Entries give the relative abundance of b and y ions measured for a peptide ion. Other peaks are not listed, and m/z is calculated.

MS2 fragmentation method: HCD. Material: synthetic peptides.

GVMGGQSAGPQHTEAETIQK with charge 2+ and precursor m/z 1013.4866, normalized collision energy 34
147.113	35	y_1
157.097	20	b_2
275.171	93	y_2
288.138	17	b_3
345.159	19	b_4
388.255	35	y_3
402.181	13	b_5
489.303	57	y_4
530.239	8	b_6
617.271	8	b_7
618.346	19	y_5
669.299	8	b_14²⁺
669.836	14	y_12²⁺
688.308	18	b_8
689.383	44	y_6
748.871	19	y_14²⁺
818.425	28	y_7
841.411	13	y_16²⁺
869.921	24	y_17²⁺
919.473	39	y_8
935.442	23	y_18²⁺
1056.532	53	y_9
1107.500	24	b_12
1208.548	18	b_13
1281.643	63	y_11
1337.590	33	b_14
1338.665	100	y_12
1408.627	22	b_15
1409.702	41	y_13
1496.734	51	y_14
1537.670	32	b_16
1638.718	27	b_17
1738.835	10	y_17
1751.802	20	b_18

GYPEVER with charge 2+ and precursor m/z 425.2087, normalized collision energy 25
175.119	1	y_1
221.092	5	b_2
315.166	100	y_5²⁺
403.230	6	y_3
532.273	6	y_4
629.325	39	y_5

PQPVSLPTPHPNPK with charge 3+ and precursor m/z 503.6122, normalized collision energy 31
147.113	16	y_1
226.119	100	b_2
244.166	20	y_2
345.190	22	y_6²⁺
358.208	2	y_3
422.240	8	b_4
444.240	19	y_8²⁺
455.261	47	y_4
500.782	3	y_9²⁺
509.272	8	b_5
544.298	7	y_10²⁺
592.320	6	y_5
622.356	16	b_6
642.359	31	y_12²⁺
689.373	48	y_6
790.421	7	y_7
887.473	96	y_8
1000.557	8	y_9
1087.589	33	y_10

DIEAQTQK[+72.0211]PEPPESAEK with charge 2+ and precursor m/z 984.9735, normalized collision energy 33
147.113	3	y_1
229.118	16	b_2
276.155	2	y_2
347.193	3	y_3
358.161	17	b_3
429.198	11	b_4
434.225	9	y_4
557.257	3	b_5
563.267	2	y_5
658.304	5	b_6
660.320	10	y_6
757.373	100	y_7
768.365	3	b_13²⁺
786.363	1	b_7
886.415	3	y_8
983.468	60	y_9
986.479	6	b_8
1183.584	14	y_10
1311.643	2	y_11
1412.690	9	y_12

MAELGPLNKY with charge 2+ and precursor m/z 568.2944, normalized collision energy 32
182.081	60	y_1
203.085	100	b_2
310.176	22	y_2
317.682	5	y_5²⁺
332.127	90	b_3
346.192	4	y_6²⁺
424.219	23	y_3
445.212	7	b_4
537.303	5	y_4
634.356	44	y_5
691.377	77	y_6
712.370	5	b_7
804.461	41	y_7
933.504	32	y_8
954.508	5	b_9
1004.541	30	y_9